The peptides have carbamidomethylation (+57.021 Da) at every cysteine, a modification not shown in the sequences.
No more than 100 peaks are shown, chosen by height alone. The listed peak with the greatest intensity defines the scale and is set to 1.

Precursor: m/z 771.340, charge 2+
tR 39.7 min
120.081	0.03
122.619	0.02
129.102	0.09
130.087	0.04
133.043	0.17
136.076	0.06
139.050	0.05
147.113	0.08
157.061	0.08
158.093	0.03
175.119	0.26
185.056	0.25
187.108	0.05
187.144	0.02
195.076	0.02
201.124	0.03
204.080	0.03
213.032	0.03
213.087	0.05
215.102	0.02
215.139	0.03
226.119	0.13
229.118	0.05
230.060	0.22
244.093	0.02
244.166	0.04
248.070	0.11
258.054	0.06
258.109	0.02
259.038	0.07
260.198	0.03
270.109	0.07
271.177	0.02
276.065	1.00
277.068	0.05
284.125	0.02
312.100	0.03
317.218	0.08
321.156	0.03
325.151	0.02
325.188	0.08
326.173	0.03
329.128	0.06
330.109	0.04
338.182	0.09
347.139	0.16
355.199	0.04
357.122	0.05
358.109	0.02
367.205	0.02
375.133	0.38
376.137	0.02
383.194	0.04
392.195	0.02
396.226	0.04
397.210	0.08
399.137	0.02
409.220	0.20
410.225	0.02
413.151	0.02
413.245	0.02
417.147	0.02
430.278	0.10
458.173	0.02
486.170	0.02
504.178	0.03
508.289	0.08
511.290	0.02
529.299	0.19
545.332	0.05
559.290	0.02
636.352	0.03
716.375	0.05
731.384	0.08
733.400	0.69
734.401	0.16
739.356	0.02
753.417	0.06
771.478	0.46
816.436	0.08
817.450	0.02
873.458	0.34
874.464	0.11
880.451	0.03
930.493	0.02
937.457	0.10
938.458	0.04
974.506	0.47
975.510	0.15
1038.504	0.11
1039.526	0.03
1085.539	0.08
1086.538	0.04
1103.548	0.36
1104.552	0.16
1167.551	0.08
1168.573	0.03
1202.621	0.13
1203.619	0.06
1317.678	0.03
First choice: CDVETGM(+15.99)PQVAYR - secure, 99%
PTMs: oxidation on M7 | Molecular formula: C63H100N18O23S2 | Bonds covered: 10 of 12 | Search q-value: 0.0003 | Neutral mass: 1540.665 Da | Order taken from the database: C1-D2, G6-M7
Explained peaks: 175.119 -> y1 +R | 338.182 -> y2 +Y | 409.220 -> y3 +A | 508.289 -> y4 +V | 636.352 -> y5 +Q | 733.400 -> y6 +P | 367.205 -> y6^2+ | 937.457 -> y8 +GM(+15.99) | 1038.504 -> y9 +T | 1167.551 -> y10 +E | 276.065 -> b2 +CD | 375.133 -> b3 +V | 504.178 -> b4 +E | 158.093 -> y1-NH3 | 321.156 -> y2-NH3 | 392.195 -> y3-NH3 | 716.375 -> y6-NH3 | 816.436 -> y7-CH4SO | 873.458 -> y8-CH4SO | 974.506 -> y9-CH4SO | 1103.548 -> y10-CH4SO | 1202.621 -> y11-CH4SO | 258.054 -> b2-H2O | 357.122 -> b3-H2O | 486.170 -> b4-H2O | 133.043 -> a1 | 248.070 -> a2 | 347.139 -> a3 | 187.108 -> internal DV-CO | 201.124 -> internal VE-CO | 215.102 -> internal DV | 226.119 -> internal PQ | 229.118 -> internal VE | 325.188 -> internal PQV | 396.226 -> internal PQVA | 559.290 -> internal PQVAY | 136.076 -> Y immonium | 277.068 -> b2 isotope | 376.137 -> b3 isotope | 410.225 -> y3 isotope | 734.401 -> y6 isotope | 874.464 -> y8-CH4SO isotope | 938.458 -> y8 isotope | 975.510 -> y9-CH4SO isotope | 1104.552 -> y10-CH4SO isotope | 1203.619 -> y11-CH4SO isotope

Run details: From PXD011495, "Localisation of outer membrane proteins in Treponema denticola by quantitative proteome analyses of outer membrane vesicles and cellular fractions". The sample was prepared from Treponema denticola ATCC 35405. Sample conditions: strain: ATCC 35405. Proteolysis: trypsin. Mass spectrometer Q Exactive, fragmentation HCD.